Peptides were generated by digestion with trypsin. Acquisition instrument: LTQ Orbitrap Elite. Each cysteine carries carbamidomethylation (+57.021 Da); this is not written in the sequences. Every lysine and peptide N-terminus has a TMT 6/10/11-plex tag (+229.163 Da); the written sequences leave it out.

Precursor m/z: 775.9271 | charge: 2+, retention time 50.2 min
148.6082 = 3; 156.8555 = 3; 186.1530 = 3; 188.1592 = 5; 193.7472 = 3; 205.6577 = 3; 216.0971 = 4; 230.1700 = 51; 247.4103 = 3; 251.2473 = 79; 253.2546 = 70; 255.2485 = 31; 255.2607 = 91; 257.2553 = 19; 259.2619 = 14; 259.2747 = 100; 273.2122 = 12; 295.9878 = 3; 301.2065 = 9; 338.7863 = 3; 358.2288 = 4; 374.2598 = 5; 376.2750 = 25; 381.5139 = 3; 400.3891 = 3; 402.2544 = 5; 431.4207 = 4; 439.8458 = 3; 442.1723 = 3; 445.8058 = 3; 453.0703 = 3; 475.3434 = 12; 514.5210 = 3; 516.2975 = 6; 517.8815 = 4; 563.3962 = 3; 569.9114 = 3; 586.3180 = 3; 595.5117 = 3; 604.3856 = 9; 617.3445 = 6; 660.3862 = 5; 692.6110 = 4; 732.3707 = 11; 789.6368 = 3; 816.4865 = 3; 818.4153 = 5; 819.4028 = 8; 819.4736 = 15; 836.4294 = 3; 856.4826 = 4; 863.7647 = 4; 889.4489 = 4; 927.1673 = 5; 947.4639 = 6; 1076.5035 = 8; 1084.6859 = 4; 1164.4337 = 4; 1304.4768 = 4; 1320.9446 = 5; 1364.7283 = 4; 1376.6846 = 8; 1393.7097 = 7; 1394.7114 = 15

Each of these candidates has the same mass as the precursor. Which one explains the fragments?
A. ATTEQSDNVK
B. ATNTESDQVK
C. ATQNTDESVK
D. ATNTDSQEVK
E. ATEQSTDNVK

Result: D, ATNTDSQEVK.

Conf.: very strong
Peak annotations: cleaved tag = 230.1700, a1 = 273.2122, b1 = 301.2065, a2 = 374.2598, y1 = 376.2750, b2 = 402.2544, y2 = 475.3434, b3 = 516.2975, y3 = 604.3856, b4 = 617.3445, b5 = 732.3707, b6 = 819.4028, y5 = 819.4736, b7 = 947.4639, b8 = 1076.5035